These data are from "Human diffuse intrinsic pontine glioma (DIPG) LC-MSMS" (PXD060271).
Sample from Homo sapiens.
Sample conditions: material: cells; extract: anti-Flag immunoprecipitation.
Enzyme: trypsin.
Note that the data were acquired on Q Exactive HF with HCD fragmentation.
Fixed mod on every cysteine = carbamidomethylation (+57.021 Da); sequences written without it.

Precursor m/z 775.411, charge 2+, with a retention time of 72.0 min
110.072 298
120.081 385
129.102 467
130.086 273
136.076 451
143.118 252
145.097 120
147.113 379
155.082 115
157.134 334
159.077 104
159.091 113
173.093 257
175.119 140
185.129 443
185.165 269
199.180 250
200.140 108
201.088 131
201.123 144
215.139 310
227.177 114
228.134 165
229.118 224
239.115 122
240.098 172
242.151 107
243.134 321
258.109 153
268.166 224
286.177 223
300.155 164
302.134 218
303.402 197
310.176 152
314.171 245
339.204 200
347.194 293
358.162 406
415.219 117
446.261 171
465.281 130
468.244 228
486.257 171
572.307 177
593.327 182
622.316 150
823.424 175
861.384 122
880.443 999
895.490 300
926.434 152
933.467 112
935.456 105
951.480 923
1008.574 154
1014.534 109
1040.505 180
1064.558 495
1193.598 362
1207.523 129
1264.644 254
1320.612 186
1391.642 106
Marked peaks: y1 at 147.113, y3 at 347.194, y4 at 446.261, y5 at 593.327, y7 at 823.424, y8 at 880.443, y9 at 951.480, y10 at 1064.558, y11 at 1193.598, y12 at 1264.644, b2 at 185.129, b3 at 286.177, b5 at 486.257, y1-H2O at 129.102, y1-NH3 at 130.086, y9-H2O at 933.467, b3-H2O at 268.166, b4-H2O at 339.204, b5-H2O at 468.244, a2 at 157.134, AT-CO internal at 145.097, AT-H2O internal at 155.082, GT internal at 159.077, AT internal at 173.093, AE internal at 201.088, EL-CO internal at 215.139, LAG internal at 242.151, EL internal at 243.134, VAE internal at 300.155, TAE internal at 302.134, AEL internal at 314.171, TAEL internal at 415.219, imm F at 120.081
Potential peptides:
- LATAELAGTEFVAEK - 99%
Modifications: none
Chemical formula: C69H112N16O24
Intensity explained: 62%
Organism: Homo sapiens
Observed mass: 1548.807 Da